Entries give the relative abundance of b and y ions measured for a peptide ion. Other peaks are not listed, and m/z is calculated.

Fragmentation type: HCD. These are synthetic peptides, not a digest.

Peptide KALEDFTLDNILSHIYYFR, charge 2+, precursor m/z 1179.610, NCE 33
• m/z 175.119 I 34.5 y1
• m/z 200.139 I 11.5 b2
• m/z 313.223 I 20.6 b3
• m/z 322.187 I 31.2 y2
• m/z 442.266 I 29.2 b4
• m/z 485.251 I 43.9 y3
• m/z 557.293 I 61.3 b5
• m/z 648.314 I 97.0 y4
• m/z 704.361 I 33.9 b6
• m/z 761.398 I 51.9 y5
• m/z 777.409 I 10.0 y12^2
• m/z 805.409 I 26.8 b7
• m/z 827.933 I 2.3 y13^2
• m/z 898.457 I 56.3 y6
• m/z 901.467 I 15.0 y14^2
• m/z 918.493 I 26.7 b8
• m/z 937.488 I 2.4 b16^2
• m/z 985.489 I 100.0 y7
• m/z 1023.502 I 10.0 y16^2
• m/z 1033.520 I 43.6 b9
• m/z 1080.044 I 18.2 y17^2
• m/z 1098.573 I 99.0 y8
• m/z 1115.563 I 10.1 y18^2
• m/z 1147.563 I 14.5 b10
• m/z 1211.657 I 28.6 y9
• m/z 1260.647 I 15.9 b11
• m/z 1325.700 I 72.6 y10
• m/z 1373.731 I 9.9 b12
• m/z 1440.727 I 68.3 y11
• m/z 1460.763 I 2.5 b13
• m/z 1553.811 I 31.9 y12
• m/z 1597.822 I 5.8 b14
• m/z 1654.859 I 26.2 y13
• m/z 1710.906 I 6.7 b15
• m/z 1801.927 I 11.2 y14
• m/z 1916.954 I 5.6 y15

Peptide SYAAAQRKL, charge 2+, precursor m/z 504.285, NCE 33
• m/z 132.102 I 6.8 y1
• m/z 251.103 I 44.4 b2
• m/z 260.197 I 2.8 y2
• m/z 308.200 I 4.6 y5^2
• m/z 322.140 I 24.7 b3
• m/z 343.719 I 11.7 y6^2
• m/z 379.238 I 27.0 y7^2
• m/z 393.177 I 4.3 b4
• m/z 416.298 I 5.1 y3
• m/z 460.769 I 10.6 y8^2
• m/z 544.357 I 14.6 y4
• m/z 615.394 I 38.0 y5
• m/z 686.431 I 54.7 y6
• m/z 757.468 I 100.0 y7

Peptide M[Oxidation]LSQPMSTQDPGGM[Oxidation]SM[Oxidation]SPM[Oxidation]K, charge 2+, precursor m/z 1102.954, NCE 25
• m/z 261.127 I 30.1 b2
• m/z 348.159 I 5.0 b3
• m/z 391.201 I 5.8 y3
• m/z 476.217 I 33.2 b4
• m/z 478.233 I 6.8 y4
• m/z 704.311 I 9.6 b6
• m/z 865.349 I 72.4 y16^2
• m/z 929.378 I 9.5 y17^2
• m/z 972.894 I 10.7 y18^2
• m/z 973.379 I 8.6 y9
• m/z 1070.432 I 100.0 y10
• m/z 1135.476 I 38.2 b10
• m/z 1185.458 I 18.6 y11
• m/z 1501.597 I 20.0 y14
• m/z 1729.690 I 57.1 y16

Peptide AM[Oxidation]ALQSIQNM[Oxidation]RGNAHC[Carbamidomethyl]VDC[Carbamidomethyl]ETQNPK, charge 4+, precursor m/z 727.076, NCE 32
• m/z 147.113 I 10.0 y1
• m/z 219.080 I 100.0 b2
• m/z 244.166 I 40.9 y2
• m/z 290.117 I 91.0 b3
• m/z 358.208 I 16.4 y3
• m/z 403.201 I 14.6 b4
• m/z 587.315 I 10.9 y5
• m/z 694.290 I 21.7 y11^2
• m/z 716.357 I 8.2 y6
• m/z 792.348 I 33.1 y20^3
• m/z 835.034 I 54.3 y21^3
• m/z 872.729 I 21.9 y22^3
• m/z 876.388 I 26.8 y7
• m/z 896.408 I 72.2 y23^3
• m/z 991.415 I 33.7 y8
• m/z 1023.931 I 12.5 y17^2
• m/z 1087.960 I 11.4 y18^2
• m/z 1090.483 I 27.8 y9
• m/z 1188.018 I 14.7 y20^2
• m/z 1250.514 I 24.4 y10

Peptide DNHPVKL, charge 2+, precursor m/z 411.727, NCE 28
• m/z 132.102 I 57.9 y1
• m/z 230.077 I 12.3 b2
• m/z 260.197 I 84.5 y2
• m/z 297.192 I 29.3 y5^2
• m/z 346.180 I 3.4 b6^2
• m/z 354.214 I 11.6 y6^2
• m/z 359.265 I 9.2 y3
• m/z 367.136 I 100.0 b3
• m/z 456.318 I 65.6 y4
• m/z 464.189 I 20.9 b4
• m/z 563.257 I 43.4 b5
• m/z 593.377 I 5.7 y5
• m/z 691.352 I 17.7 b6

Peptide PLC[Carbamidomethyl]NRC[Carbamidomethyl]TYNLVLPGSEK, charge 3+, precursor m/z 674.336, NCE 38
• m/z 147.113 I 19.6 y1
• m/z 211.144 I 14.2 b2
• m/z 259.134 I 2.8 y5^2
• m/z 276.155 I 8.3 y2
• m/z 363.187 I 13.3 y3
• m/z 401.178 I 2.2 b6^2
• m/z 420.209 I 13.3 y4
• m/z 451.702 I 9.8 b7^2
• m/z 517.262 I 100.0 y5
• m/z 533.234 I 5.4 b8^2
• m/z 590.255 I 32.4 b9^2
• m/z 630.346 I 25.5 y6
• m/z 641.319 I 2.5 b5
• m/z 646.797 I 10.6 b10^2
• m/z 729.414 I 6.4 y7
• m/z 902.397 I 5.9 b7
• m/z 1065.460 I 6.4 b8
• m/z 1179.503 I 9.4 b9
• m/z 1292.587 I 1.9 b10

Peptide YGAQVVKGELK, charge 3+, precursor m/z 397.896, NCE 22
• m/z 147.113 I 3.3 y1
• m/z 221.092 I 5.4 b2
• m/z 260.197 I 10.2 y2
• m/z 287.682 I 1.2 y5^2
• m/z 292.129 I 0.9 b3
• m/z 337.216 I 0.9 y6^2
• m/z 373.713 I 0.1 b7^2
• m/z 386.750 I 1.7 y7^2
• m/z 389.239 I 0.2 y3
• m/z 402.224 I 0.2 b8^2
• m/z 420.188 I 1.3 b4
• m/z 446.261 I 3.8 y4
• m/z 450.779 I 5.3 y8^2
• m/z 466.745 I 1.9 b9^2
• m/z 486.298 I 18.2 y9^2
• m/z 514.809 I 100.0 y10^2
• m/z 519.256 I 1.7 b5
• m/z 523.287 I 0.2 b10^2
• m/z 574.356 I 3.3 y5
• m/z 618.325 I 0.5 b6
• m/z 673.424 I 3.2 y6
• m/z 746.420 I 0.1 b7
• m/z 772.493 I 2.7 y7
• m/z 803.441 I 0.1 b8
• m/z 900.551 I 0.5 y8
• m/z 932.484 I 0.5 b9

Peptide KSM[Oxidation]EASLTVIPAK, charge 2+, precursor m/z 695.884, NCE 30
• m/z 147.113 I 16.8 y1
• m/z 216.134 I 1.7 b2
• m/z 218.150 I 7.8 y2
• m/z 315.203 I 100.0 y3
• m/z 428.287 I 8.5 y4
• m/z 482.244 I 1.8 b9^2
• m/z 492.212 I 1.8 b4
• m/z 527.355 I 1.9 y5
• m/z 563.249 I 2.5 b5
• m/z 588.321 I 1.6 y11^2
• m/z 763.365 I 3.0 b7
• m/z 828.519 I 3.6 y8
• m/z 864.413 I 8.1 b8
• m/z 963.482 I 15.1 b9
• m/z 1028.599 I 1.8 y10
• m/z 1076.566 I 24.0 b10
• m/z 1175.634 I 1.3 y11
• m/z 1244.656 I 1.6 b12
• m/z 1262.666 I 4.6 y12

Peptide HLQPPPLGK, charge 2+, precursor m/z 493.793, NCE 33
• m/z 147.113 I 29.5 y1
• m/z 204.134 I 39.3 y2
• m/z 238.634 I 6.6 b4^2
• m/z 251.150 I 70.6 b2
• m/z 287.161 I 24.7 b5^2
• m/z 317.218 I 7.3 y3
• m/z 335.687 I 3.3 b6^2
• m/z 379.209 I 32.3 b3
• m/z 414.271 I 19.1 y4
• m/z 476.262 I 22.8 b4
• m/z 511.324 I 59.2 y5
• m/z 573.314 I 5.4 b5
• m/z 608.377 I 100.0 y6
• m/z 736.435 I 7.5 y7
• m/z 783.451 I 6.3 b7
• m/z 840.473 I 6.8 b8
• m/z 849.519 I 5.8 y8

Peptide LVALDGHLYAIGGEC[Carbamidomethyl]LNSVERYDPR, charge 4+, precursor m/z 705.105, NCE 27
• m/z 175.119 I 2.0 y1
• m/z 213.160 I 21.3 b2
• m/z 272.172 I 100.0 y2
• m/z 284.197 I 5.2 b3
• m/z 397.281 I 0.4 b4
• m/z 410.240 I 0.5 b8^2
• m/z 470.226 I 0.5 y11^3
• m/z 491.771 I 0.7 b9^2
• m/z 512.308 I 0.5 b5
• m/z 527.290 I 2.0 b10^2
• m/z 551.255 I 0.7 y14^3
• m/z 568.278 I 0.5 y9^2
• m/z 588.949 I 0.5 y15^3
• m/z 624.820 I 1.1 y10^2
• m/z 640.854 I 0.3 b13^2
• m/z 706.388 I 2.0 b7
• m/z 769.357 I 2.4 y12^2
• m/z 769.371 I 2.4 y20^3
• m/z 797.868 I 3.0 y13^2
• m/z 807.713 I 1.9 y21^3
• m/z 819.472 I 0.9 b8
• m/z 826.378 I 13.1 y14^2
• m/z 845.408 I 3.3 y22^3
• m/z 869.087 I 28.1 y23^3
• m/z 882.920 I 2.9 y15^2
• m/z 902.110 I 3.1 y24^3
• m/z 918.439 I 2.8 y16^2
• m/z 942.470 I 0.4 b18^2
• m/z 982.536 I 1.6 b9
• m/z 999.971 I 3.7 y17^2
• m/z 1053.573 I 6.2 b10
• m/z 1056.513 I 1.5 y18^2
• m/z 1056.525 I 1.5 b20^2
• m/z 1166.657 I 1.8 b11
• m/z 1223.678 I 0.5 b12
• m/z 1280.700 I 0.4 b13